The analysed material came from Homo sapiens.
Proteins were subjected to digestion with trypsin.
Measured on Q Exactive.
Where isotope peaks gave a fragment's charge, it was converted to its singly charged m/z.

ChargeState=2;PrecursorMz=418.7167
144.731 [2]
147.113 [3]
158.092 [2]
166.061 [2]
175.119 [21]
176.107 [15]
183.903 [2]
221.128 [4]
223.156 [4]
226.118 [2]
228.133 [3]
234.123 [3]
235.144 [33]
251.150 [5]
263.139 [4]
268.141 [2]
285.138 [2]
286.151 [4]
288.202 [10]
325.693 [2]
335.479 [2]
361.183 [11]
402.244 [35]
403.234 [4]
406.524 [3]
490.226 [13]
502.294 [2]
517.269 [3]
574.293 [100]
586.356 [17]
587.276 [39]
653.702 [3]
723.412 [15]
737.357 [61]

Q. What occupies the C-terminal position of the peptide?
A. Arginine (R).

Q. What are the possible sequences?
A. VYGDVQR [very strong, 99%]

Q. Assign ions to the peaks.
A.
- 158.09: y1-NH3
- 175.12: y1
- 228.13: int VQ
- 235.14: a2
- 263.14: b2
- 286.15: y2-NH3
- 402.24: y3
- 517.27: y4
- 574.29: y5
- 737.36: y6

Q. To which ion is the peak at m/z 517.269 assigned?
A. m/z 517.269, ion y4, the last 4 residues (DVQR), charge 1+.

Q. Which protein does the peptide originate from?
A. Polypyrimidine tract-binding protein 2 (PTBP2, Q9UKA9), residues 361 to 367 (not unique: other genes encoding it, 1).

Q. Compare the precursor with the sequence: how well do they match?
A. The error is 0.0 ppm relative to the theoretical m/z of 418.7167.